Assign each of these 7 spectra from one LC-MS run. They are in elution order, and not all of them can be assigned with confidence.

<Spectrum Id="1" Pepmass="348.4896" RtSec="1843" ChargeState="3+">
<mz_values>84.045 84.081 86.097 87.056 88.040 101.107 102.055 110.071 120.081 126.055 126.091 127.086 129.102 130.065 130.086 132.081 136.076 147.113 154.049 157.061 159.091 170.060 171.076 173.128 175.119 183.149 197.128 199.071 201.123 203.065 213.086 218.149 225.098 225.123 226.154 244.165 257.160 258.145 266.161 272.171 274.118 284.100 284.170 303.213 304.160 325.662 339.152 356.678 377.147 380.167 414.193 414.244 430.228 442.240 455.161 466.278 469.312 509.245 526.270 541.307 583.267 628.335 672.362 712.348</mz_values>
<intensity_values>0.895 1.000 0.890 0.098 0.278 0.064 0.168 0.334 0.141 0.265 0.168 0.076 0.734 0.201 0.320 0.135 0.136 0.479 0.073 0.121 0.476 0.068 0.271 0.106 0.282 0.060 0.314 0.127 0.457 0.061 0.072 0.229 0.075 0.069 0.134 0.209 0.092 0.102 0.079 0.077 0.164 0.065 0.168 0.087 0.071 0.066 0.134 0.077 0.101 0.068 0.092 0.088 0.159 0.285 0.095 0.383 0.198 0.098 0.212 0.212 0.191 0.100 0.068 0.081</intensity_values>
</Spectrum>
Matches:
  ESDWNQHK (99%)
Calculated monoisotopic mass: 1042.4468 Da
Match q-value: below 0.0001
Peak labels: 84.08: imm. K-NH3, 84.05: imm. E-H2O, 129.10: y1-H2O, 147.11: y1, 159.09: imm. W, 110.07: imm. H, 130.09: y1-NH3, 88.04: imm. D, 526.27: y4, 284.17: y2, 102.06: a1, 199.07: b2-H2O, 509.25: y4-NH3, 87.06: imm. N, 414.19: y6^2, 712.35: y5, 266.16: y2-H2O, 356.68: y5^2, 101.11: imm. K

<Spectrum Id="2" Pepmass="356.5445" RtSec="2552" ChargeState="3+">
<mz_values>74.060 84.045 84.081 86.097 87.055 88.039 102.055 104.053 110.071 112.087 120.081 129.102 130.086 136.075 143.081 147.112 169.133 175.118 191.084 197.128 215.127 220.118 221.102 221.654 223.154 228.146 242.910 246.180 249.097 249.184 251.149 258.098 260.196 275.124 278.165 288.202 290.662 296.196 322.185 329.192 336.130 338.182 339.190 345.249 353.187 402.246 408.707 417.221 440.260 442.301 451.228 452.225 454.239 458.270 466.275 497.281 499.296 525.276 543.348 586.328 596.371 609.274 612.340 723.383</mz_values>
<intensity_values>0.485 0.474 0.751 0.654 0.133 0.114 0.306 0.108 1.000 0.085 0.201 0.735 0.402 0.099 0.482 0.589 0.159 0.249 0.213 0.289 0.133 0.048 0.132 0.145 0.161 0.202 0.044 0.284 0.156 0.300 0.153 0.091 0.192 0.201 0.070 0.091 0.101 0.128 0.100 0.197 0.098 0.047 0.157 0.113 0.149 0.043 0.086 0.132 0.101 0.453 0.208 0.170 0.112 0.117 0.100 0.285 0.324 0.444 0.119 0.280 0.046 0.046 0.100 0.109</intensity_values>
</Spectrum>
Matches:
  RAEPATPVVK (99%)
Calculated monoisotopic mass: 1066.6135 Da
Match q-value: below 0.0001
Peak labels: 84.08: imm. K-NH3, 129.10: y1-H2O, 147.11: y1, 74.06: y1^2, 84.05: imm. E-H2O, 442.30: y4, 525.28: b5, 130.09: y1-NH3, 102.06: imm. E, 497.28: a5, 246.18: y2, 228.15: b2, 329.19: a3, 353.19: b7-H2O^2, 221.65: y4^2, 296.20: internal PVV, 543.35: y5, 345.25: y3, 454.24: b4, 723.38: b7, 112.09: imm. R-NH3, 596.37: y6-H2O

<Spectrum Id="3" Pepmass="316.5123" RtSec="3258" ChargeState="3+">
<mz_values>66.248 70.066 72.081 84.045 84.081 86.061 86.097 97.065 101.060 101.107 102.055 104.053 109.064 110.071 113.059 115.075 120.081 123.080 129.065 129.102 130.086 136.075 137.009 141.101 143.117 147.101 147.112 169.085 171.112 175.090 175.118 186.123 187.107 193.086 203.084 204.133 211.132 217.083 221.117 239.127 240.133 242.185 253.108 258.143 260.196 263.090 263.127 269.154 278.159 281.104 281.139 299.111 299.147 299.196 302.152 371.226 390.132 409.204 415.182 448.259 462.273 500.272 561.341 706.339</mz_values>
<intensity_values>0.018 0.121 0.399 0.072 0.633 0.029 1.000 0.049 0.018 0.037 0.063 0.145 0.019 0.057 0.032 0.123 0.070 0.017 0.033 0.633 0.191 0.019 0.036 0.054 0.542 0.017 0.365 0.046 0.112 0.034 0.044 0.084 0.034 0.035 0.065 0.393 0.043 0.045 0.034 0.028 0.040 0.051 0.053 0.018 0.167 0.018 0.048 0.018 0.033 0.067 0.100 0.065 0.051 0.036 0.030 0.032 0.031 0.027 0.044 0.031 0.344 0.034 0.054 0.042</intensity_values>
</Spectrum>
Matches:
  LKEEMLGK (99%)
Calculated monoisotopic mass: 946.5158 Da
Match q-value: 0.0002
Peak labels: 86.10: imm. L/I, 84.08: imm. K-NH3, 129.10: y1-H2O, 204.13: y2, 147.11: y1, 130.09: y1-NH3, 104.05: imm. M, 186.12: y2-H2O, 84.05: imm. E-H2O, 102.06: imm. E, 242.19: b2, 706.34: y6, 101.11: imm. K, 187.11: y2-NH3, 500.27: b4, 371.23: b3, 448.26: y4, 390.13: internal EEM, 302.15: internal MLG, 409.20: y7-NH3^2

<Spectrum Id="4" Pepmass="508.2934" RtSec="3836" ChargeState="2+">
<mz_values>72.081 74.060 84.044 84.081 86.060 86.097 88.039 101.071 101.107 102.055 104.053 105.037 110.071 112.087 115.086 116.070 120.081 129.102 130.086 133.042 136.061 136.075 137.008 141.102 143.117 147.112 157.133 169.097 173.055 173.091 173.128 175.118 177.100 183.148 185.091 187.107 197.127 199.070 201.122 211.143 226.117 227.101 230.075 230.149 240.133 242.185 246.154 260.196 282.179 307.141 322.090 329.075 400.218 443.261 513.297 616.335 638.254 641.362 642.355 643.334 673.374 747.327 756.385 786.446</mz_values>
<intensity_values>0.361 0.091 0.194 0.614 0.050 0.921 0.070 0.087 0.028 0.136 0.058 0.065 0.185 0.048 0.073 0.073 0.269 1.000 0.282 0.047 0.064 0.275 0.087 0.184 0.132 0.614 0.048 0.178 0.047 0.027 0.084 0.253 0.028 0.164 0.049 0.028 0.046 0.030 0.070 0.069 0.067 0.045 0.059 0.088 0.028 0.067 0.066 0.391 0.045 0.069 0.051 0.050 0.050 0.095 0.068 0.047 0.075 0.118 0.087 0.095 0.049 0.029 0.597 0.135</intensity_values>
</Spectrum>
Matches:
  KVTNDPTIK (55%)
Peak labels: 129.10: y1-H2O, 86.10: imm. L/I, 84.08: imm. K-NH3, 147.11: y1, 756.39: b7, 260.20: y2, 72.08: imm. V, 130.09: y1-NH3, 443.26: b4, 74.06: imm. T, 88.04: imm. D, 211.14: b2-NH3, 242.19: y2-H2O, 101.11: a1

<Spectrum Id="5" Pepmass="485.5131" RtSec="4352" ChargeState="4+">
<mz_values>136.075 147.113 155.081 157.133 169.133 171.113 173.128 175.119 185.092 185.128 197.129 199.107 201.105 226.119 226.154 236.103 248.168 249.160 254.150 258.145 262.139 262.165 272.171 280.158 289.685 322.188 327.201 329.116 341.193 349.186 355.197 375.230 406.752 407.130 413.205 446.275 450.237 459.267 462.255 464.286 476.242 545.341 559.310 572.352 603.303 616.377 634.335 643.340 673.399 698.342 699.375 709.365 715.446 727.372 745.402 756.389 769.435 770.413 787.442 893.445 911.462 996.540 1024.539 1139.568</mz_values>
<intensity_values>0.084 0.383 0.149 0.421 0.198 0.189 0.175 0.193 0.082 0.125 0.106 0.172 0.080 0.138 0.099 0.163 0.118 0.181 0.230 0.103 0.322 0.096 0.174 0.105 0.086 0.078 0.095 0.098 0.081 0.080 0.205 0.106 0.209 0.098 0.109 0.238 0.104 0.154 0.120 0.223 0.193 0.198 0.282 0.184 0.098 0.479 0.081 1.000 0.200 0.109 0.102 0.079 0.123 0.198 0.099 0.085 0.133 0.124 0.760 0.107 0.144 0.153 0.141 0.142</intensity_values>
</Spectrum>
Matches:
  VKPTPMPSRPSTTPSIDK (90%)
Calculated monoisotopic mass: 1938.0244 Da
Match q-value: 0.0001
Peak labels: 643.34: y12^2, 147.11: y1, 262.14: y2, 559.31: y5, 462.26: y4, 413.21: internal PSID, 280.16: y5^2, 262.17: b5^2, 327.20: internal KPT, 341.19: internal PSR, 634.34: y12-H2O^2

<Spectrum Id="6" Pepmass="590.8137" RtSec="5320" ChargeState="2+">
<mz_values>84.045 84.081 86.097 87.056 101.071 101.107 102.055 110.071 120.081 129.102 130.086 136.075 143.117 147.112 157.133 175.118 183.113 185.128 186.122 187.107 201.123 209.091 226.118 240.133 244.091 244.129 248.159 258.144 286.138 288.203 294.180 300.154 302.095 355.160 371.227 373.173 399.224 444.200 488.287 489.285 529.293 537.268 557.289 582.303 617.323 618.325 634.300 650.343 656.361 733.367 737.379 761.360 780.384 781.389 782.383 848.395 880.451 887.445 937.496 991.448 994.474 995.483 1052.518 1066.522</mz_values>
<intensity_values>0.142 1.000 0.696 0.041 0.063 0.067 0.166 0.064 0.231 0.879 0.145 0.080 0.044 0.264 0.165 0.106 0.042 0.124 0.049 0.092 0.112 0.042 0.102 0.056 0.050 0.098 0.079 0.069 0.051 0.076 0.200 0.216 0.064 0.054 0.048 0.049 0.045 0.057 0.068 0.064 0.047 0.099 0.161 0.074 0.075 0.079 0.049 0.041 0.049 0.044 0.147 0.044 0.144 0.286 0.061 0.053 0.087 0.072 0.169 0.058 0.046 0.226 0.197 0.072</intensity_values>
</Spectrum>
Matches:
  KDSLSINEFK (99%)
Calculated monoisotopic mass: 1179.6136 Da
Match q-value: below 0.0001
Peak labels: 84.08: imm. K-NH3, 129.10: y1-H2O, 86.10: imm. L/I, 147.11: y1, 120.08: imm. F, 294.18: y2, 1052.52: y9, 937.50: y8, 102.06: imm. E, 737.38: y6, 130.09: y1-NH3, 84.05: imm. E-H2O, 226.12: b2-H2O, 537.27: y4, 244.13: b2, 582.30: precursor-NH3^2, 887.45: b8, 101.11: a1, 87.06: imm. N, 650.34: y5

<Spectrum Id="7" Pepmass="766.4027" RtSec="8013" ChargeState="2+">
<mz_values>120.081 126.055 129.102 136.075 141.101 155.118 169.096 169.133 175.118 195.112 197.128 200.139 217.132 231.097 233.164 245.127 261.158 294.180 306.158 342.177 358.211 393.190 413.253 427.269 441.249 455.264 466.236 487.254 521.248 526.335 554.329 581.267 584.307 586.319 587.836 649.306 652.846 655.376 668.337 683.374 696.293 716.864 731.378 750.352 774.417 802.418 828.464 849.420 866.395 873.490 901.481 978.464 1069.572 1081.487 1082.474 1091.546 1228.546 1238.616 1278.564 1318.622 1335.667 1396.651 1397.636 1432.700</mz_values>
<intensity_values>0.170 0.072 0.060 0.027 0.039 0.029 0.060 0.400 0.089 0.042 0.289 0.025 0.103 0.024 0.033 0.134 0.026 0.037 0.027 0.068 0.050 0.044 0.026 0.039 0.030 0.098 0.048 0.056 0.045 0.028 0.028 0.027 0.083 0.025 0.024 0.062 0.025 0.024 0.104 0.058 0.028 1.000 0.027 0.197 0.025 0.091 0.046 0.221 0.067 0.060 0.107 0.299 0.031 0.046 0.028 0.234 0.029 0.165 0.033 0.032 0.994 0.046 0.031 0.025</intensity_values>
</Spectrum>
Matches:
  VPPFLEVTQQSMR (99%)
Calculated monoisotopic mass: 1530.7864 Da
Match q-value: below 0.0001
Peak labels: 716.86: y12^2, 1335.67: y11, 169.13: a2, 978.46: y8, 197.13: b2, 1091.55: y9, 849.42: y7, 750.35: y6, 120.08: imm. F, 1238.62: y10, 245.13: internal PF, 668.34: y11^2, 217.13: internal PF-CO, 455.26: internal PPFL, 175.12: y1, 584.31: internal PPFLE, 649.31: y5, 683.37: b6, 487.25: internal PFLE, 358.21: internal PFL, 521.25: y4, 393.19: y3, 195.11: internal PP, 294.18: b3, 233.16: internal FL-CO, 441.25: b4, 526.34: a5, 554.33: b5, 306.16: y2, 261.16: internal FL, 413.25: a4, 586.32: internal PFLEV, 655.38: a6

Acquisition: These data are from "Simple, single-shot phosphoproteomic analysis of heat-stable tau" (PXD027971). Species in the dataset: Macaca mulatta and Rattus norvegicus. Sample details: material: dorsolateral prefrontal cortex; time: 19.5 years of age; age group: aged, low tau phosphorylation; extract: heat-stable fraction, total lysate (unenriched). For digestion, trypsin was used. Instrument | Q Exactive.